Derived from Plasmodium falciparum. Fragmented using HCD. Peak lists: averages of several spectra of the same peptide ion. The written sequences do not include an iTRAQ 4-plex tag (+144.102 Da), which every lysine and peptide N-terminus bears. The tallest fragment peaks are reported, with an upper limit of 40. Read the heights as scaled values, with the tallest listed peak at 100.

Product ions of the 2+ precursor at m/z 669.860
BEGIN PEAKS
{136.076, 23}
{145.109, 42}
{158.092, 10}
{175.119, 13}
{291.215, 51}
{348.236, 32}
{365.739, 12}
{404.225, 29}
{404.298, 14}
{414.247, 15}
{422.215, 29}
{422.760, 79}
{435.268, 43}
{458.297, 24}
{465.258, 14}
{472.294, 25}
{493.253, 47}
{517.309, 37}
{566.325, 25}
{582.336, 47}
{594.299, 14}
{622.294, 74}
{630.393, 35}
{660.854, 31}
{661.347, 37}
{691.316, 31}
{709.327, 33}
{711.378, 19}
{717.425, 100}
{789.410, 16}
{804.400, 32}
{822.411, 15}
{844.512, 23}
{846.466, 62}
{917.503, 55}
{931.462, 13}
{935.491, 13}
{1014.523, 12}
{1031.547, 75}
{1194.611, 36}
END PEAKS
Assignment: YNAESLLTQR
Confidence in the match: confident
PTMs: only the fixed ones | Monoisotopic mass: 1337.7061 Da | Matched intensity: 65% | Cleavages seen: 8 of 9 | Order not fixed by the main ion series: T8-Q9
Annotation:
imm(Y): 136.076
intact tag: 145.109
y1-NH3: 158.092
y1: 175.119
y3: 404.225
b2: 422.215
a3: 465.258
b3: 493.253
y4: 517.309
a4: 594.299
b4: 622.294
y5: 630.393
precursor-H2O^2: 660.854
precursor-NH3^2: 661.347
b5-H2O: 691.316
b5: 709.327
y6: 717.425
b6-H2O: 804.400
b6: 822.411
y7: 846.466
y8: 917.503
b7: 935.491
y9-NH3: 1014.523
y9: 1031.547